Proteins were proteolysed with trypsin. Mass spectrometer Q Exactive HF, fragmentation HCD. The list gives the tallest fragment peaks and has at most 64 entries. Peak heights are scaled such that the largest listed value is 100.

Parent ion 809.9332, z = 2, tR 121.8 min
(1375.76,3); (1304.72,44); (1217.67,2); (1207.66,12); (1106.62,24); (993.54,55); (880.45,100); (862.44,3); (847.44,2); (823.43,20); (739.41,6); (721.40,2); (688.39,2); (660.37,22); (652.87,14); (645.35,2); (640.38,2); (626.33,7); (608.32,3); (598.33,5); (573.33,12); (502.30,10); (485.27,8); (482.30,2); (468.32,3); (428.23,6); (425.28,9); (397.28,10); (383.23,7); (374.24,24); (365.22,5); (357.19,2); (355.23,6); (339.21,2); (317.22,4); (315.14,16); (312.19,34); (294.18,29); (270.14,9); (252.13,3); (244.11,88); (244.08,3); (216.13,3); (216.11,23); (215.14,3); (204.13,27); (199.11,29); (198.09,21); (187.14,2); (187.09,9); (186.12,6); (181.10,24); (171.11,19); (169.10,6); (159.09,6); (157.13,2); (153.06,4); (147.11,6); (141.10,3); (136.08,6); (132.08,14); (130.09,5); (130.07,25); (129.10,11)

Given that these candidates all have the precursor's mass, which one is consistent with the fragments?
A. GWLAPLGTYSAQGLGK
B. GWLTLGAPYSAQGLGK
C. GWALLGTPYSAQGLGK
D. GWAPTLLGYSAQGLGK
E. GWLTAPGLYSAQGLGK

It is D, GWAPTLLGYSAQGLGK. Matched b and y ions stand at 13 for A, 12 for B, 16 for C, 20 for D and 14 for E.

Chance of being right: 99%
Assignments:
147.11  y1
204.13  y2
317.22  y3
374.24  y4
502.30  y5
573.33  y6
660.37  y7
823.43  y8
880.45  y9
993.54  y10
1106.62  y11
1207.66  y12
1304.72  y13
652.87  y13++
1375.76  y14
688.39  y14++
244.11  b2
315.14  b3
626.33  b6
739.41  b7
129.10  y1-H2O
130.09  y1-NH3
186.12  y2-H2O
485.27  y5-NH3
862.44  y9-H2O
608.32  b6-H2O
721.40  b7-H2O
216.11  a2
598.33  a6
141.10  int. AP-CO
169.10  int. AP
171.11  int. LG
181.10  int. PT-H2O
187.14  int. TL-CO
199.11  int. PT
215.14  int. TL
252.13  int. APT-H2O
270.14  int. APT
294.18  int. PTL-H2O
312.19  int. PTL
383.23  int. APTL
425.28  int. PTLL
482.30  int. PTLLG
136.08  imm(Y)
159.09  imm(W)